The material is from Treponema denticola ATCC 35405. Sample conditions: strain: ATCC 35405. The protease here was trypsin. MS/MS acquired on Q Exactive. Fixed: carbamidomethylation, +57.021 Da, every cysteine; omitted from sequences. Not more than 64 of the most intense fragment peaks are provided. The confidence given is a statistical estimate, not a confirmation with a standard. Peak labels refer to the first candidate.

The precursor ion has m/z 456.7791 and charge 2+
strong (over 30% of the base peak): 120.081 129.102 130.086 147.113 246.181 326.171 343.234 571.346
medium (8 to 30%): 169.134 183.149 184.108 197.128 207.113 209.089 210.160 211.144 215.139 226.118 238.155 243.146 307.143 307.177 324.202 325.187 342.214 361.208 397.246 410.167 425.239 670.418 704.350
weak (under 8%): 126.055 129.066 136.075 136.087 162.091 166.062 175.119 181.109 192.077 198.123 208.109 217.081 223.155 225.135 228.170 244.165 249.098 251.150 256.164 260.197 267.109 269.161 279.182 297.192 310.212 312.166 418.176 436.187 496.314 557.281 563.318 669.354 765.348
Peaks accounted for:
- y1, 147.113
- y2, 246.181
- y3, 361.208
- y5, 571.346
- y6, 670.418
- b2, 243.146
- b3, 342.214
- y1-H2O, 129.102
- y1-NH3, 130.086
- y2-H2O, 228.170
- b2-H2O, 225.135
- b2-NH3, 226.118
- b3-H2O, 324.202
- b3-NH3, 325.187
- int. VPI, 310.212
- int. PID, 326.171
- int. VPID, 425.239
Proposed sequence: NKVPIDVK (secure, 99%)
Theoretical neutral mass: 911.5440 Da
Precursor error: -0.4 ppm
Bond coverage: 5 of 7
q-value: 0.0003
Neutral mass: 911.544 Da